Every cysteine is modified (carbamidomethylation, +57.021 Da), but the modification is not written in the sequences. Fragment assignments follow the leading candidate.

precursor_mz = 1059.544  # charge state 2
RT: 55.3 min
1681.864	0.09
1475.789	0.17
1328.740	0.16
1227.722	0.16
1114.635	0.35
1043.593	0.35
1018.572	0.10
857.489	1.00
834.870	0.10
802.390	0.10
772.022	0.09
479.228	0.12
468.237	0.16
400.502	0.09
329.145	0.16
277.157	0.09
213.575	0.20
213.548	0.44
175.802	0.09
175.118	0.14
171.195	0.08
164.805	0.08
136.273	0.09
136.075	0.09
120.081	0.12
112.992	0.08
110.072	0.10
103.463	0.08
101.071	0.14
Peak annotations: y1 +R 175.118, y9 857.489, y11 +SV 1043.593, y12 +A 1114.635, y13 +L 1227.722, y14 +T 1328.740, b3 +AEQ 329.145, Q immonium 101.071, F immonium 120.081
Peptide: AEQAGGEFTLASVPGASGTVLR (90%)
Modified residues: none
Chemical formula: C91H148N26O32
Theoretical neutral mass: 2117.0753 Da
Intensity explained: 51%
Bond coverage: 7 of 21
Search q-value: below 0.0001
Species: Mycobacterium tuberculosis
Measured neutral mass: 2117.073 Da

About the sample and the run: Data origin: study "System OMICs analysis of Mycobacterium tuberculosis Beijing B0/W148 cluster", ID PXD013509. Source organism: Mycobacterium tuberculosis. Conditions of this sample: material: cells; medium: Middlebrook 7H9 with OADC; extract: whole-cell lysate, in-gel trypsin digest. The digesting enzyme was trypsin. Mass spectrometer used: Q Exactive.